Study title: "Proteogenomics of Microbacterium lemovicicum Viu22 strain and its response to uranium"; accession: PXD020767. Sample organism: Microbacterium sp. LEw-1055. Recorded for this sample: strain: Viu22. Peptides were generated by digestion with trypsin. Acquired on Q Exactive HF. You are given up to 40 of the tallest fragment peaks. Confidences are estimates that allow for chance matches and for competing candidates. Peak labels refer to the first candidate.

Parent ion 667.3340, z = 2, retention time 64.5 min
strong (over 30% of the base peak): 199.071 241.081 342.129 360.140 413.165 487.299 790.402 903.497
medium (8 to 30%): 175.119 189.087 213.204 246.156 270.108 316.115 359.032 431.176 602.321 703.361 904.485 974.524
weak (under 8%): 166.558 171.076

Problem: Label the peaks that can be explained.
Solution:
175.12 → y1 +R
246.16 → y2 +A
487.30 → y4 +QI
602.32 → y5 +D
790.40 → y7 +ST
903.50 → y8 +L
974.52 → y9 +A
360.14 → b3 +[Acetyl]-TDT
431.18 → b4 +A
241.08 → b2-H2O
342.13 → b3-H2O
413.17 → b4-H2O
171.08 → int ST-H2O
189.09 → int ST

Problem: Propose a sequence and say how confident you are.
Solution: [Acetyl]-TDTALSTDQIAR (0.99)

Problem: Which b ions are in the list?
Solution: b3 and b4.

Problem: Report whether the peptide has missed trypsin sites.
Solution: No missed cleavages.